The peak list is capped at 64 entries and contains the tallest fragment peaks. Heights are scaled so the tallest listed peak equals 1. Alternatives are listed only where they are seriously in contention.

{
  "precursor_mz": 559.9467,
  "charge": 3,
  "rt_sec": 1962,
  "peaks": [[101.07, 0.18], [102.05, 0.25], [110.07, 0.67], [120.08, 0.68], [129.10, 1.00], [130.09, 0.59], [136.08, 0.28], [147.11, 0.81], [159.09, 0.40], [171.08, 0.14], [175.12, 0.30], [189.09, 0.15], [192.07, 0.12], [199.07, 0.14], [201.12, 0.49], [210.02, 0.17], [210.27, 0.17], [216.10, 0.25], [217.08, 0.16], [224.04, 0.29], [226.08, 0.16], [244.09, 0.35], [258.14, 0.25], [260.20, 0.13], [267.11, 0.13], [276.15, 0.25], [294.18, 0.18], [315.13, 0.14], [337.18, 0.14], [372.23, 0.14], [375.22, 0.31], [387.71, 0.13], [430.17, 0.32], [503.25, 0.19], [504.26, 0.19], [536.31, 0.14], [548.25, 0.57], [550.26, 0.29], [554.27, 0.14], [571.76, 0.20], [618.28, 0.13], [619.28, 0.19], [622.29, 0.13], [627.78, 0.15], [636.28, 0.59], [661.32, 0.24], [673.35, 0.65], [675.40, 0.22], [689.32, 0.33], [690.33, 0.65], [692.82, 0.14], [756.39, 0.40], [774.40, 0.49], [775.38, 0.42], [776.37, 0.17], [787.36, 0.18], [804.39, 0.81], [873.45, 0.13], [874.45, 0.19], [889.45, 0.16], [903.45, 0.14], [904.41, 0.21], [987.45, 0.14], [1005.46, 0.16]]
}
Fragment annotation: Imm-E (102.05); Imm-H (110.07); Imm-F (120.08); y1-H2O (129.10); y1-NH3 (130.09); y1 (147.11); int(NE-CO) (216.10); int(NE-H2O) (226.08); int(NE) (244.09); int(HE) (267.11); y2 (294.18); y5(2+) (337.18); y6(2+) (387.71); y4 (536.31); b4 (548.25); precursor-NH3(3+) (554.27); b9(2+) (571.76); b10-NH3(2+) (627.78); b10(2+) (636.28); b5 (661.32); y5 (673.35); b11(2+) (692.82); y6-H2O (756.39); y6 (774.40); b6 (775.38); y7 (903.45); b7 (904.41); b8-H2O (987.45); b8 (1005.46)
ID: FREDLNETHELFK
Certainty: 0.99
Modifications: none
Molecular formula: C75H112N20O24
Calculated monoisotopic mass: 1676.8158 Da
Intensity explained: 54%
Bonds covered: 9 of 12
Measured neutral mass: 1676.818 Da
Order not fixed by the main ion series: F1-D4

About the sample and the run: Proteolysis: trypsin. Acquisition instrument: Q Exactive HF.